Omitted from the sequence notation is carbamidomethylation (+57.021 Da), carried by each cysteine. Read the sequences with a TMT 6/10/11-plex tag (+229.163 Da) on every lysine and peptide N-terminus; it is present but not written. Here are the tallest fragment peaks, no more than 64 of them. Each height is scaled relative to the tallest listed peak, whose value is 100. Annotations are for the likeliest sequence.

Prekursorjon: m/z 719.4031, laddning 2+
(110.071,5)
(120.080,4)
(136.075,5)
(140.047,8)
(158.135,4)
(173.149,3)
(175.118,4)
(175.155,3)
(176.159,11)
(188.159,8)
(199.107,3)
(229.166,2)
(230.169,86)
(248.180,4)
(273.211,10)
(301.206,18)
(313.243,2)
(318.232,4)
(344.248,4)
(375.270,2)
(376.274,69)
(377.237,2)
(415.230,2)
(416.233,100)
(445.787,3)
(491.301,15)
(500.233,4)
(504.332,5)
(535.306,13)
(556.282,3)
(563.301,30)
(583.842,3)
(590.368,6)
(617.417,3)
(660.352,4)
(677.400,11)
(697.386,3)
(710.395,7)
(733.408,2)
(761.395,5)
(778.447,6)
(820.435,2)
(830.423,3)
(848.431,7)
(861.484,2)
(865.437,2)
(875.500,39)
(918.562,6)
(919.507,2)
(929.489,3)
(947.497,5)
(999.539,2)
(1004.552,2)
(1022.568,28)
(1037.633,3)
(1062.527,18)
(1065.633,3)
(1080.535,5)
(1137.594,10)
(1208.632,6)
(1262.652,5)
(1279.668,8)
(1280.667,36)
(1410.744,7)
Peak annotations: 376.274 is y1, 491.301 is y2, 590.368 is y3, 677.400 is y4, 778.447 is y5, 875.500 is y6, 1022.568 is y7, 1137.594 is y8, 301.206 is b1, 416.233 is b2, 563.301 is b3, 660.352 is b4, 761.395 is b5, 848.431 is b6, 947.497 is b7, 1062.527 is b8, 1004.552 is y7-H2O, 830.423 is b6-H2O, 929.489 is b7-H2O, 273.211 is a1, 535.306 is a3, 733.408 is a5, 820.435 is a6, 919.507 is a7, 710.395 is precursor-H2O²⁺, 199.107 is internal PT, 500.233 is internal PTSVD, 120.080 is imm. F, 230.169 is intact tag
Sequence: ADFPTSVDK
Assignment confidence: 0.99
Monoisotopic mass: 1436.7917 Da; Mass error: -0.0 ppm; Share of listed intensity explained: 74%; Protein match: Dolichyl-diphosphooligosaccharide--protein glycosyltransferase subunit 2 (NEMVEDRAFT_v1g245416, A7SI16); Location: 416-424; Organism: Nematostella vectensis; Observed mass: 1436.792 Da; Order not shown by the fragments: none

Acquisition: Source organism: Nematostella vectensis. Experimental condition: material: decellularized mesoglea (extracellular matrix). Digestion was done with trypsin. The instrument used was Q Exactive.